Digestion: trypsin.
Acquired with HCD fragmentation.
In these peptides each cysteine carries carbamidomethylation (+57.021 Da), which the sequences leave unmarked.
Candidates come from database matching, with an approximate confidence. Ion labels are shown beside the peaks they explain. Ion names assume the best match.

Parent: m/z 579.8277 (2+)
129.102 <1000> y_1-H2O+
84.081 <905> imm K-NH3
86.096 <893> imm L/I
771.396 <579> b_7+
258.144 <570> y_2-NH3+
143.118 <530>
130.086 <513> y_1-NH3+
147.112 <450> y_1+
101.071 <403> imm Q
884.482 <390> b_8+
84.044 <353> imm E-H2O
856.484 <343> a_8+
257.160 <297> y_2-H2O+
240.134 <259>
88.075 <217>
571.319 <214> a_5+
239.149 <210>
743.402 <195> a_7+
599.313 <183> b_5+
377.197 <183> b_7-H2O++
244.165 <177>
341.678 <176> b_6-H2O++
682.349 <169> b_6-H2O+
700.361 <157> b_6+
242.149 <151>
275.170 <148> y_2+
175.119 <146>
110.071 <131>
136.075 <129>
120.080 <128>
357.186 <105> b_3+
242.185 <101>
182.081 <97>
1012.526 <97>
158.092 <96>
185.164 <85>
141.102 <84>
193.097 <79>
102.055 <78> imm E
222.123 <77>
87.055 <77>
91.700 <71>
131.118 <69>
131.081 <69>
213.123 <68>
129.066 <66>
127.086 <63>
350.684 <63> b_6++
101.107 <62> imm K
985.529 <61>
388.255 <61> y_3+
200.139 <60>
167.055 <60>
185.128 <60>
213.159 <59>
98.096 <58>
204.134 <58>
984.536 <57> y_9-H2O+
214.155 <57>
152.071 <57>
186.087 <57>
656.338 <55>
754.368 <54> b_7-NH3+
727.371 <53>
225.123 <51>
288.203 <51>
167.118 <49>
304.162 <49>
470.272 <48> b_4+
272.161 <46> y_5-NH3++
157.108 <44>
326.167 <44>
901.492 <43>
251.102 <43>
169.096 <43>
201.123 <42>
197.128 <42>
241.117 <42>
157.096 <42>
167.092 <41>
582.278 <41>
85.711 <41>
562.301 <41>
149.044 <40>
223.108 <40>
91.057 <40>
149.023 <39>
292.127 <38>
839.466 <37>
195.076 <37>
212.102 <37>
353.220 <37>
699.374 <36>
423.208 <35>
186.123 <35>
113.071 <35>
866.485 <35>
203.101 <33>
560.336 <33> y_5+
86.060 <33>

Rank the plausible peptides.
RAELETALQK (0.99)

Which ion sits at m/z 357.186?
At m/z 357.186: b_3+, corresponding to the first 3 residues (RAE), charge 1+.